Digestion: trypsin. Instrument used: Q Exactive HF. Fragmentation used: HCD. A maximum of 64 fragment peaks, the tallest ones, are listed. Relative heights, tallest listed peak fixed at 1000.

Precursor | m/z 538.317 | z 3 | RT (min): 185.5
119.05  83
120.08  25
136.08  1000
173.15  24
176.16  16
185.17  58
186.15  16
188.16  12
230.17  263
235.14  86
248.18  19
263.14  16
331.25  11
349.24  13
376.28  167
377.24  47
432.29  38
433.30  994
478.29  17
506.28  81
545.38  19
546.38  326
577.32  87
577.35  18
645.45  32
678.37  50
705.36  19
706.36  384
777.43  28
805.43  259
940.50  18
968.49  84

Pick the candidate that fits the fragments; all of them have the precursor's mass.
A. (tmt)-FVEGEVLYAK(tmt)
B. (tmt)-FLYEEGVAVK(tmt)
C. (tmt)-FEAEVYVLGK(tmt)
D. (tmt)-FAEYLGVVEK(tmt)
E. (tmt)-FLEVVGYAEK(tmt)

Final answer: C, (tmt)-FEAEVYVLGK(tmt).

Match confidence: almost certain
Explained peaks: 120.08 Imm-F, 136.08 Imm-Y, 230.17 cleaved tag, 235.14 internal VY-CO, 263.14 internal VY, 349.24 a1, 376.28 y1, 377.24 b1, 433.30 y2, 478.29 a2, 506.28 b2, 546.38 y3, 577.32 b3, 645.45 y4, 678.37 a4, 706.36 b4, 777.43 a5, 805.43 b5, 940.50 a6, 968.49 b6